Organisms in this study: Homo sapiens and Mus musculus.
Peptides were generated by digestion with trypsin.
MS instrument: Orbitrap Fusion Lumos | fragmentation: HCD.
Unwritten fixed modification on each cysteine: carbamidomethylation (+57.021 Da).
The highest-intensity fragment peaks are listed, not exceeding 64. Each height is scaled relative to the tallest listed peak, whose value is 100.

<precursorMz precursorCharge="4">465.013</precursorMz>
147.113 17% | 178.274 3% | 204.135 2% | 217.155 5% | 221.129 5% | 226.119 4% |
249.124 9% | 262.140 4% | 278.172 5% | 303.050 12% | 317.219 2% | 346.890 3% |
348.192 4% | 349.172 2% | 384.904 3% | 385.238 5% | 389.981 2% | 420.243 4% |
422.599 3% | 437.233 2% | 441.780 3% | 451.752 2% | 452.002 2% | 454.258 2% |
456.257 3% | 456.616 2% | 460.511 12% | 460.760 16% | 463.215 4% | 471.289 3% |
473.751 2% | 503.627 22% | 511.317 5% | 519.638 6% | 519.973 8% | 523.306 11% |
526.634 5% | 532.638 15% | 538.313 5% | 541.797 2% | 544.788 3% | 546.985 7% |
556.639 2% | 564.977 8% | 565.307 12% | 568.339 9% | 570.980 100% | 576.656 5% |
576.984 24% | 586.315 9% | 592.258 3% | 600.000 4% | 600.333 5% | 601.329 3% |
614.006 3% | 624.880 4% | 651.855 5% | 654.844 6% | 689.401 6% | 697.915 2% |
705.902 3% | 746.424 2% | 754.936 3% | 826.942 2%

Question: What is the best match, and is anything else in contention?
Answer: {"RRLETLLRNIENSDK": 0.99}

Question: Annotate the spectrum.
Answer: {"147.113": "y1", "262.140": "y2", "349.172": "y3", "463.215": "y4", "592.258": "y5", "544.788": "y9²⁺", "601.329": "y10²⁺", "651.855": "y11²⁺", "278.172": "b4²⁺", "385.238": "b6²⁺", "441.780": "b7²⁺", "346.890": "b8³⁺", "384.904": "b9³⁺", "422.599": "b10³⁺", "697.915": "b11²⁺", "754.936": "b12²⁺", "503.627": "b12³⁺", "532.638": "b13³⁺", "570.980": "b14³⁺", "538.313": "b4-NH3", "511.317": "b8-NH3²⁺", "568.339": "b9-NH3²⁺", "624.880": "b10-NH3²⁺", "689.401": "b11-NH3²⁺", "746.424": "b12-NH3²⁺", "460.511": "precursor-H2O⁴⁺", "460.760": "precursor-NH3⁴⁺"}

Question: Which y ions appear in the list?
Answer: y1, y2, y3, y4, y5, y9, y10 and y11.

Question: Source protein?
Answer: BAG family molecular chaperone regulator 2 (BAG2, O95816, Homo sapiens), residues 172 to 186.

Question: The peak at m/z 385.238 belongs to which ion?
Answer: The ion b6²⁺ gives the peak at m/z 385.238; it corresponds to the first 6 residues (RRLETL), charge 2+.